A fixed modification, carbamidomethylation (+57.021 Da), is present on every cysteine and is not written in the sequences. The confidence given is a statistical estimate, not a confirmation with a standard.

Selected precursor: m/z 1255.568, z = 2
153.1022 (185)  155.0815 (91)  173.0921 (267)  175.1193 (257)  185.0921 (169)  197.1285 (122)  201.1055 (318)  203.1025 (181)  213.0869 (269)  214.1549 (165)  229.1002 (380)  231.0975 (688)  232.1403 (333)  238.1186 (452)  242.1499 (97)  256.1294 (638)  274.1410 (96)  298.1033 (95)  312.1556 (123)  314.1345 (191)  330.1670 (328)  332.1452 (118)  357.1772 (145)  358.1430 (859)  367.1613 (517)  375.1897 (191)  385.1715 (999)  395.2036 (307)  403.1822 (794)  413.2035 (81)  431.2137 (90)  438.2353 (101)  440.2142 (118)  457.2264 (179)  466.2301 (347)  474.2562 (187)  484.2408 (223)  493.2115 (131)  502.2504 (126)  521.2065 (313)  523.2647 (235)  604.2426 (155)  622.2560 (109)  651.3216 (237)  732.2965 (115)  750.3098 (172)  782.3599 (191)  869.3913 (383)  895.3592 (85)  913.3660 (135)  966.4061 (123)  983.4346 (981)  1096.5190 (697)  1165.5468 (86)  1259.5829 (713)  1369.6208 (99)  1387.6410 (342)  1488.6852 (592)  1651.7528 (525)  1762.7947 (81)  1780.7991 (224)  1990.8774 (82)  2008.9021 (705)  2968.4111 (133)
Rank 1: ATTEVPMEYTQYINSMQQYGR (99%)
Mods: none | Cleavages seen: 18 of 20 | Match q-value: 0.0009
Peak annotations:
385.1715,b(4)-H2O
983.4346,y(8)
358.1430,int. PME
403.1822,b(4)
1259.5829,y(10)
2008.9021,y(16)
1096.5190,y(9)
231.0975,int. TE
256.1294,b(3)-H2O
1488.6852,y(12)
1651.7528,y(13)
869.3913,y(7)
229.1002,int. PM
1387.6410,y(11)
232.1403,y(2)
330.1670,int. TEV
201.1055,int. PM-CO
521.2065,int. PMEY
395.2036,y(3)
213.0869,int. TE-H2O
173.0921,b(2)
175.1193,y(1)
651.3216,y(5)
523.2647,y(4)
1780.7991,y(14)
484.2408,b(5)-H2O
314.1345,int. TTE-H2O
782.3599,y(6)
375.1897,a(4)
474.2562,a(5)
203.1025,int. TT
750.3098,int. PMEYTQ
185.0921,int. TT-H2O
502.2504,b(5)
312.1556,int. TEV-H2O
966.4061,y(8)-NH3
197.1285,int. VP
332.1452,int. TTE
622.2560,int. PMEYT
1369.6208,y(11)-H2O
274.1410,b(3)
155.0815,b(2)-H2O
431.2137,int. TTEV
1990.8774,y(16)-H2O
1762.7947,y(14)-H2O

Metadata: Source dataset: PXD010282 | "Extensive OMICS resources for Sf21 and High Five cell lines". Species listed for the study: Spodoptera frugiperda and Trichoplusia ni. The sample: strain: Sf21; material: cells; extract: tryptic peptides, high pH reversed-phase prefractionated; method: MaxQuant Andromeda peak list, HCD FTMS. Peptides were generated by digestion with trypsin. Fragment peaks have been charge-reduced to 1+ wherever their charge could be determined.